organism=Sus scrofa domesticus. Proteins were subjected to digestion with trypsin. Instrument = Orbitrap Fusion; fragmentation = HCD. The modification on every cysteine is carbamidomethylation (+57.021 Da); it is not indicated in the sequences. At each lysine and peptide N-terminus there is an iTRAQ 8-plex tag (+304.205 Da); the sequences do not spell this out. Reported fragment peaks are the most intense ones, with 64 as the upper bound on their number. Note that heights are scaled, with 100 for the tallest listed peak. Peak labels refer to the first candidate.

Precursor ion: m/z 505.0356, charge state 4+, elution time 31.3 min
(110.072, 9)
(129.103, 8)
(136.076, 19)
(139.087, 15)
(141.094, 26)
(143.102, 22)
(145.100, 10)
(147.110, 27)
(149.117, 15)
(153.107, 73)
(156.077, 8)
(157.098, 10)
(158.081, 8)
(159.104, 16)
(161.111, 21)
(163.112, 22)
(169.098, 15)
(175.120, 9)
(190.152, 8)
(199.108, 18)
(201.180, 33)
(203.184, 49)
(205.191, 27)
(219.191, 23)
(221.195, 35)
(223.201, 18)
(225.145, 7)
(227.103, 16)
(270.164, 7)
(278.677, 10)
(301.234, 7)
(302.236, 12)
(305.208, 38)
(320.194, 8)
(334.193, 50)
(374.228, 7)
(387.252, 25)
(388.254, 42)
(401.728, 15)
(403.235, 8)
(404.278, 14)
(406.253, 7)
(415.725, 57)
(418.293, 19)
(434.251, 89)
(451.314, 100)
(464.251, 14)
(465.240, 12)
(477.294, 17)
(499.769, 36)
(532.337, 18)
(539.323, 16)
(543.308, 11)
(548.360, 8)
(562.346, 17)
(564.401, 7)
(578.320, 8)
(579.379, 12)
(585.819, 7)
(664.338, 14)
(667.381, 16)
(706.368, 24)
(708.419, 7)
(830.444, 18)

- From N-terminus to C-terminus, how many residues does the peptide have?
  The peptide is 12 residues long.

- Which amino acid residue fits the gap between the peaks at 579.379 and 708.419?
  Subtraction gives 129.040, which matches the residue mass of glutamate (E) (129.043).

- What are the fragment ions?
  451.314 [y1 +K] | 579.379 [y2 +Q] | 708.419 [y3 +E] | 403.235 [y4^2 +P] | 539.323 [b2 +PH] | 270.164 [b2^2] | 667.381 [b3 +Q] | 334.193 [b3^2] | 830.444 [b4 +Y] | 415.725 [b4^2] | 464.251 [b5^2 +P] | 499.769 [b6^2 +A] | 562.346 [y2-NH3] | 110.072 [imm H] | 136.076 [imm Y]

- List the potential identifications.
  * PHQYPALTPEQK: almost certain, 99%

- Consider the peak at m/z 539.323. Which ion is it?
  mz=539.323; ion=b2; description=the first 2 residues (PH), charge 1+

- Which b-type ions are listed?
  b2, b3, b4, b5 and b6.

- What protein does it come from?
  Fructose-bisphosphate aldolase (ALDOA, A0A8D1HN75), residues 174 to 185; the same sequence is also encoded elsewhere (other genes: 3).

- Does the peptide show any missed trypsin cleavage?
  No missed cleavages.